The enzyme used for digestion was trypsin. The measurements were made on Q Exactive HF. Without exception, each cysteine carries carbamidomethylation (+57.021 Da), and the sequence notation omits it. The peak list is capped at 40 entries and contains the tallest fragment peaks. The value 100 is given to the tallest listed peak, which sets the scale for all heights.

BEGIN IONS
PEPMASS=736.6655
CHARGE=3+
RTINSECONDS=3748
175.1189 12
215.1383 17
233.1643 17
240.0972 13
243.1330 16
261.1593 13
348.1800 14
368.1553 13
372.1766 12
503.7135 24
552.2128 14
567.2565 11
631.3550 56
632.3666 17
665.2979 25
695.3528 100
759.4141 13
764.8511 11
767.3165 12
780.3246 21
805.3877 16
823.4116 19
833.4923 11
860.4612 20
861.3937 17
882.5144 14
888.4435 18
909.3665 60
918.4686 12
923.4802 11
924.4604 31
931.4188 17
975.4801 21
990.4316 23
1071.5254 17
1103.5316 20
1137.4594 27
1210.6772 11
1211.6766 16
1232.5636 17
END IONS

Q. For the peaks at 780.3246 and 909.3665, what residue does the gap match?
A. Gap 129.0419: glutamate (E), residue mass 129.0426.

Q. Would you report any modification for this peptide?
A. Yes, record oxidation on M16.

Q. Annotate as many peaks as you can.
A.
m/z 175.1189: y1
m/z 215.1383: internal EI-CO
m/z 243.1330: internal EI
m/z 348.1800: y5++
m/z 503.7135: b9++
m/z 552.2128: b5
m/z 631.3550: y5-CH4SO
m/z 665.2979: b6
m/z 695.3528: y5
m/z 759.4141: y6-CH4SO
m/z 780.3246: b7
m/z 823.4116: y6
m/z 860.4612: y7-CH4SO
m/z 909.3665: b8
m/z 924.4604: y7
m/z 1071.5254: y8
m/z 1137.4594: b10

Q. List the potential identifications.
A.
* NGHNEIDEPMFTQPLM(ox)YR: 0.99

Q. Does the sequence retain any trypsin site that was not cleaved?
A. No missed cleavages.

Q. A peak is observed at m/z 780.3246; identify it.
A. For m/z 780.3246, the assignment is b7: the first 7 residues (NGHNEID), charge 1+.

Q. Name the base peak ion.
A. m/z 695.3528 is assigned as y5, that is, the last 5 residues (PLMYR), charge 1+.

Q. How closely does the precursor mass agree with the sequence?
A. Computed m/z 736.6665, giving -1.3 ppm error.